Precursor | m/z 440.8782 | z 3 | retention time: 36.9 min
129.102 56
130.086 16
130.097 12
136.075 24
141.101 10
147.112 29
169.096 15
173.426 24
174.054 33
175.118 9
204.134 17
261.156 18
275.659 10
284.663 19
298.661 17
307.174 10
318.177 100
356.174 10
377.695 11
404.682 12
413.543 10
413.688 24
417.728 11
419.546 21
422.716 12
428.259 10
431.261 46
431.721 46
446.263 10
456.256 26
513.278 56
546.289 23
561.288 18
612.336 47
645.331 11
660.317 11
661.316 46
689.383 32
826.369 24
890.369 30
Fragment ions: 147.112 = y1, 204.134 = y2, 261.156 = y3, 318.177 = y4, 431.261 = y5, 546.289 = y6, 661.316 = y7, 404.682 = y8(2+), 456.256 = b4, 513.278 = b5, 660.317 = b6, 890.369 = b8, 129.102 = y1-H2O, 130.086 = y1-NH3, 826.369 = b8-CH4SO, 428.259 = a4, 419.546 = precursor-CH4SO(3+)
Hits:
* GRIEGM[+15.9949]DDIGGGK (prob. 0.99)
Mods: oxidation on M6
Molecular formula: C52H89N17O21S
Theoretical neutral mass: 1319.6140 Da
Mass error: -0.9 ppm
Bond coverage: 9 of 12
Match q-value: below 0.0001
Protein match: Elongation factor G (fusA, C0D873)
Taxon: [Clostridium] asparagiforme

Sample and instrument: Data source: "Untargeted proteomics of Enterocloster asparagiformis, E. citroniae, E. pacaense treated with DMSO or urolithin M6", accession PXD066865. Experimental condition: material: cell lysate; treatment: vehicle (DMSO); time: 4 h. The digestion used trypsin. The instrument in this experiment was Orbitrap Fusion.